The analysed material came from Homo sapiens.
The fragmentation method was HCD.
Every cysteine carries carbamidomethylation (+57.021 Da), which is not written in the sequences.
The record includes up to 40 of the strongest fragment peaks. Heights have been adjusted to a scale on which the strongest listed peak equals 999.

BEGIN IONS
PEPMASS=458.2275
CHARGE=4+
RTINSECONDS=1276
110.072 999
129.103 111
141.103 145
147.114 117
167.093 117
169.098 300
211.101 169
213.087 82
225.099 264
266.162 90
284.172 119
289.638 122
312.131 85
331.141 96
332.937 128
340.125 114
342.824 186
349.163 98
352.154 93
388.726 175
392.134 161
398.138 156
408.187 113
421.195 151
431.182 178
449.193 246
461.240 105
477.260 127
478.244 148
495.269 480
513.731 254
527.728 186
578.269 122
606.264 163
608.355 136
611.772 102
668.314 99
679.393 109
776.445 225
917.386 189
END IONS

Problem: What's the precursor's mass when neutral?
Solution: 1828.881 Da, from (m/z − 1.00728) × 4.

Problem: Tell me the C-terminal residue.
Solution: K, lysine.

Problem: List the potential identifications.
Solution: HSSHPDAQGHPAIPNHK - near certain, 99%

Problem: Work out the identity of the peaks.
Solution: {"Imm-H": 110.072, "y4": 495.269, "int PA": 169.098, "b2": 225.099, "b4": 449.193, "y7": 776.445, "b9": 917.386, "b10^2": 527.728, "b4-18": 431.182, "y7^2": 388.726, "int PDAQGH": 606.264, "a4": 421.195, "y4-17": 478.244, "int PA-28": 141.103, "y5": 608.355, "y4-18": 477.260, "y2": 284.172, "y1": 147.114, "b12^3": 408.187, "y1-18": 129.103, "y6": 679.393, "y13^3": 461.240, "b12^2": 611.772, "b13^2": 668.314, "int PNH": 349.163, "b6^2": 331.141, "b10^3": 352.154, "y2-18": 266.162, "b3": 312.131, "int PD": 213.087}

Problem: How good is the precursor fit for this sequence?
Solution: Theory gives m/z 458.2252; the error is then +5.0 ppm.

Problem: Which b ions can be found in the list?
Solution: b2, b3, b4, b6, b9, b10, b12 and b13.